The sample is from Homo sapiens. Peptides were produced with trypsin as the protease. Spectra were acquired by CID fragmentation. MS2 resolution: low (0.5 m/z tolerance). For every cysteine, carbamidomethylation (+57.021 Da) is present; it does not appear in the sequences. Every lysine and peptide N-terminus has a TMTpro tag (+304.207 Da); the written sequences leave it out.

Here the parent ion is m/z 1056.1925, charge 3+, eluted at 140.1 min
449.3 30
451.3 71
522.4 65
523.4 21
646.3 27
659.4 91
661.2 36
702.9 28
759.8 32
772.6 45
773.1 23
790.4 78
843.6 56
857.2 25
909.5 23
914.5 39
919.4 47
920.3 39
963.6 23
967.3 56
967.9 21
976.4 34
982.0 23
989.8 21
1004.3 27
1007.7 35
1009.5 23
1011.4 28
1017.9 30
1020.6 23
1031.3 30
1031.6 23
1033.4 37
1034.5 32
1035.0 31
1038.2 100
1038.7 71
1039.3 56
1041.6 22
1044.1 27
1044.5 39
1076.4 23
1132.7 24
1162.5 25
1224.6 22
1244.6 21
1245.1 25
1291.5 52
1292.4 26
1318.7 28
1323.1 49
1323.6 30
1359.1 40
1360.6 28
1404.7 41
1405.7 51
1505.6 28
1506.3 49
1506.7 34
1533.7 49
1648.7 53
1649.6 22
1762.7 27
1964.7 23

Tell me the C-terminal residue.
Lysine (K)

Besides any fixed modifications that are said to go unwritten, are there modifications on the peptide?
No, nothing to report.

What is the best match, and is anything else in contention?
GSPDEENEEIEDLSDAAFAALHAK [confident, 99%]

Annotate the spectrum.
449.3 -> b2; 451.3 -> y1; 522.4 -> y2; 523.4 -> y2 iso1; 646.3 -> b9++; 659.4 -> y3; 759.8 -> y12++; 772.6 -> y4; 790.4 -> b5; 843.6 -> y5; 914.5 -> y6; 919.4 -> b6; 1017.9 -> b16++; 1033.4 -> b7; 1132.7 -> y8; 1162.5 -> b8; 1244.6 -> y20-H2O++; 1291.5 -> b9; 1292.4 -> b9 iso1; 1318.7 -> y10; 1323.1 -> b22++; 1359.1 -> b23++; 1404.7 -> b10; 1405.7 -> y11; 1505.6 -> a11; 1533.7 -> b11; 1648.7 -> b12; 1649.6 -> b12 iso1

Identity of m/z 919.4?
The peak at m/z 919.4 is the ion b6, which here means the first 6 residues (GSPDEE), charge 1+.

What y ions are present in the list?
y1, y2, y3, y4, y5, y6, y8, y10, y11 and y12.

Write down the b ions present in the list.
b2, b5, b6, b7, b8, b9, b10, b11, b12, b16, b22 and b23.